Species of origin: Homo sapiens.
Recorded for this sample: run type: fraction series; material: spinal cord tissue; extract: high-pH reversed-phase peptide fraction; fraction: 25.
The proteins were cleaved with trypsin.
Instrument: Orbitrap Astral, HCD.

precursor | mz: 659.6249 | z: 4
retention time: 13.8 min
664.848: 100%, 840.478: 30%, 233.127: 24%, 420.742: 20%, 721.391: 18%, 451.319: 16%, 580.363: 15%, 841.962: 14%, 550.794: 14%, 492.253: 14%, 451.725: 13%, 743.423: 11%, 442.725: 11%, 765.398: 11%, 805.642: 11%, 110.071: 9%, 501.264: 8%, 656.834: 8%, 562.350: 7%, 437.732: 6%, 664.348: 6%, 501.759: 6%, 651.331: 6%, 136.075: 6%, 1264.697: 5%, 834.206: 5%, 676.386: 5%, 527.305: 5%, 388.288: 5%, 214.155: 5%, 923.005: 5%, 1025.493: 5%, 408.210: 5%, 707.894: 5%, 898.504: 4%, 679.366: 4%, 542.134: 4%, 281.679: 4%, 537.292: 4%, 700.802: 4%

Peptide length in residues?
It has 18 residues.

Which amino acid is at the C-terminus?
The residue is lysine (K).

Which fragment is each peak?
y1+ +K[+304.2071]: 451.319
y2+ +E: 580.363
y3+ +Y: 743.423
y4+ +P: 840.478
y4++: 420.742
b5++: 408.210
b6++ +S: 451.725
b7++ +V: 501.264
b8++ +V: 550.794
b10++ +LD: 664.848
b11++ +L: 721.391
b13++ +LQ: 841.962
b14++ +I: 898.504
y2-H2O+: 562.350
y2-H2O++: 281.679
b6-H2O++: 442.725
b7-H2O++: 492.253
imm H: 110.071
imm Y: 136.075

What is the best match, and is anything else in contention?
1) [+304.2071]-NMGAHSVVLDLLQIPYEK[+304.2071] [99%]